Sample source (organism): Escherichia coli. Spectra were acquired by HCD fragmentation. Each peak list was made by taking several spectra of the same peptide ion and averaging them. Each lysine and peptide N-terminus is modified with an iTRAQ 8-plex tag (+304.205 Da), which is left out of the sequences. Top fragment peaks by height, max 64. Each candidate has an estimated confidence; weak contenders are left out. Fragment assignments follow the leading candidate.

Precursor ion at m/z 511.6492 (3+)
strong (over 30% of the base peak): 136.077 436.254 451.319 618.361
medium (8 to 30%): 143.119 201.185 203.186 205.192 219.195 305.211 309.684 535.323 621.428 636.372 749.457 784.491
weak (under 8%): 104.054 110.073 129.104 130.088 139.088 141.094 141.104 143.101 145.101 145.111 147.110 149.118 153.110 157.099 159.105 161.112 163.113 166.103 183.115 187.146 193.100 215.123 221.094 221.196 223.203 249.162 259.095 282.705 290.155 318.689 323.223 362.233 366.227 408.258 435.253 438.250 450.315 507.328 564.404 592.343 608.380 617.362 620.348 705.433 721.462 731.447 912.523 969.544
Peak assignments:
y_1 +K 451.319
y_2 +I 564.404
y_2++ 282.705
y_3 +G 621.428
y_4 +Y 784.491
b_1 +M 436.254
b_2 +V 535.323
b_3 +T 636.372
b_4 +L 749.457
b_5 +Y 912.523
b_6 +G 969.544
b_3-H2O 618.361
b_4-H2O 731.447
a_1 408.258
a_2 507.328
a_3 608.380
a_4 721.462
internal YG-CO 193.100
internal YG 221.094
imm. M 104.054
imm. Y 136.077
intact tag 305.211
Candidate: MVTLYGIK 99%
Modifications: only the fixed ones
Calculated monoisotopic mass: 1531.9257 Da
Intensity explained: 64%
Cleavages seen: 7 of 7
Order not fixed by the main ion series: none